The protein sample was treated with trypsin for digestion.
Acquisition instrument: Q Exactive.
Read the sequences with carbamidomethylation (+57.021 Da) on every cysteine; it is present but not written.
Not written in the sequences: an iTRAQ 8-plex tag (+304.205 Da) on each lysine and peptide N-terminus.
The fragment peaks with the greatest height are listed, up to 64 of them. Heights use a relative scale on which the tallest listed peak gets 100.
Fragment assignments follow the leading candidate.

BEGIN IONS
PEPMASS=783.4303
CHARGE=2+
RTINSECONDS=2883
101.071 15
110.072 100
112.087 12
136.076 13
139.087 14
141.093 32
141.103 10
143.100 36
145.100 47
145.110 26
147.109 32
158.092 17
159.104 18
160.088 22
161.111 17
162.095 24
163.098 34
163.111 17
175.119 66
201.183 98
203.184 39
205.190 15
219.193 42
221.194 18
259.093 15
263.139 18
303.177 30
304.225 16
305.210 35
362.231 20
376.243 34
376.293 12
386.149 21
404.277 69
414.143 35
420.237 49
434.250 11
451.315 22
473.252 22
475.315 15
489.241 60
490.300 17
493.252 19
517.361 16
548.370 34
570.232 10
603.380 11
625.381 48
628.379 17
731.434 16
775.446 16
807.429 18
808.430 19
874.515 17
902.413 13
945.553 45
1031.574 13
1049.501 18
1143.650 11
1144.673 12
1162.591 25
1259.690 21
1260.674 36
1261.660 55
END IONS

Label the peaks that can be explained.
175.119	y1 +R
303.177	y2 +Q
489.241	y4 +GE
1049.501	y9
1162.591	y10 +I
404.277	b1 +V
517.361	b2 +I
158.092	y1-NH3
101.071	imm(Q)
112.087	imm(R-NH3)

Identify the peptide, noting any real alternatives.
* VIFGIQDGEQR (very strong)

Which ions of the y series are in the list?
y1, y2, y4, y9 and y10.

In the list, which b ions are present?
b1 and b2.

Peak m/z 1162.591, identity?
Peak m/z 1162.591 -> y10: the last 10 residues (IFGIQDGEQR), charge 1+.

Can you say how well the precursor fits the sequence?
The calculated value is m/z 783.4331, and the resulting error is -3.6 ppm.